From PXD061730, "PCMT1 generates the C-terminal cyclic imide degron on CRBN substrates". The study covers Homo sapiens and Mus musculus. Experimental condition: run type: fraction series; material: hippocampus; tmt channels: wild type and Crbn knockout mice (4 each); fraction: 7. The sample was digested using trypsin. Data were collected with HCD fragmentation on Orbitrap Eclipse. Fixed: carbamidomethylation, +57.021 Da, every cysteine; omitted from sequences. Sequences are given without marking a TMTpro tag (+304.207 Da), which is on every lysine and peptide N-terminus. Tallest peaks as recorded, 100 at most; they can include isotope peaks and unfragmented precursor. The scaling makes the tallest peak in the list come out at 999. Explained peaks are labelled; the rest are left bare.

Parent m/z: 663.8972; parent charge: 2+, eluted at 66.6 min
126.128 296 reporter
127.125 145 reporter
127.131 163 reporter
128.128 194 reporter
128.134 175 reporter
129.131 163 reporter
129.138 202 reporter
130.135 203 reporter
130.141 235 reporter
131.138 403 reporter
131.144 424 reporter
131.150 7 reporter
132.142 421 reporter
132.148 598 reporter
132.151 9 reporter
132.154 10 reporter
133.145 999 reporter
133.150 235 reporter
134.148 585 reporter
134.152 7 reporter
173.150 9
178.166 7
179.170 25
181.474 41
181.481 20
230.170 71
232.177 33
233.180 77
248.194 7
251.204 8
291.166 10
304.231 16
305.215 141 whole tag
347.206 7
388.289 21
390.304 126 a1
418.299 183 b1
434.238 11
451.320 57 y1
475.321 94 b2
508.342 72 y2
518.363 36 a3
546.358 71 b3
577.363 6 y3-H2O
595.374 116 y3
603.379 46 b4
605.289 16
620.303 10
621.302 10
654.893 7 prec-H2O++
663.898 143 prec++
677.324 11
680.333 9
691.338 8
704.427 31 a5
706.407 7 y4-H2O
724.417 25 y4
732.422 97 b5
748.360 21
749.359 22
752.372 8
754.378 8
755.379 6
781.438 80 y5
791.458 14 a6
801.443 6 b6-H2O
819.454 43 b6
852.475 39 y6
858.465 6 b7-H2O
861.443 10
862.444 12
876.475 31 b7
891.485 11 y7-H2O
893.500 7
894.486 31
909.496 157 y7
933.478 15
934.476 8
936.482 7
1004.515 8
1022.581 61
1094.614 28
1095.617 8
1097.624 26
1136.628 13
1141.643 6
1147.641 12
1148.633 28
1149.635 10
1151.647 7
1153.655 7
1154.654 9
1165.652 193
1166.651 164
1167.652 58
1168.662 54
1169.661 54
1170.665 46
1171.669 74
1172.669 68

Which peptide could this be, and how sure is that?
1. LGAGESGK	firm, 99%

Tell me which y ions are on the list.
y1, y2, y3, y4, y5, y6 and y7.